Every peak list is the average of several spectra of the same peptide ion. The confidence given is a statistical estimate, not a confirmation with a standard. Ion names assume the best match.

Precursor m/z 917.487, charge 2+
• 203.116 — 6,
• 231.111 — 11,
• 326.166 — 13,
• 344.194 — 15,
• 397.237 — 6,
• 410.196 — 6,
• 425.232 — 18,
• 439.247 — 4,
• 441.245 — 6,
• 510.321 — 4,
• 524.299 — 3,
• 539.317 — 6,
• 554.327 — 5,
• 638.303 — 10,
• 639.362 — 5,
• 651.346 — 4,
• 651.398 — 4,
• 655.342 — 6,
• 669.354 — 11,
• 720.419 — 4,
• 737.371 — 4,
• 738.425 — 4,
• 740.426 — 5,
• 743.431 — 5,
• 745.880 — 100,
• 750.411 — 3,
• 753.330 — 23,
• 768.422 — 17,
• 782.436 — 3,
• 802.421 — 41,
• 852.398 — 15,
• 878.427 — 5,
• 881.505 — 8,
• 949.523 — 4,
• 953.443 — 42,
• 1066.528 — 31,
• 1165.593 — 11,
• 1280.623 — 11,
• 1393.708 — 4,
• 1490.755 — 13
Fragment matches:
m/z 203.116: a2+
m/z 231.111: b2+
m/z 326.166: int. PLD
m/z 344.194: b3+
m/z 425.232: int. PLDV
m/z 439.247: int. LPLD
m/z 441.245: b4+
m/z 554.327: b5+
m/z 638.303: y5+
m/z 639.362: int. PLDVIT
m/z 651.346: b6-H2O+
m/z 669.354: b6+
m/z 737.371: y13-NH3++
m/z 740.426: a7+
m/z 745.880: y13++
m/z 750.411: b7-H2O+
m/z 753.330: y6+
m/z 768.422: b7+
m/z 802.421: y14++
m/z 852.398: y7+
m/z 881.505: b8+
m/z 953.443: y8+
m/z 1066.528: y9+
m/z 1165.593: y10+
m/z 1280.623: y11+
m/z 1393.708: y12+
m/z 1490.755: y13+
Ranked matches: {"VMLPLDVITVDNTFEK": "99%"}
Modifications: none
Formula: C83H136N18O26S
Intensity explained: 88%
Bonds covered: 10 of 15
Organism: Zea mays

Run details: The analysed material came from Zea mays. The fragmentation method was CID.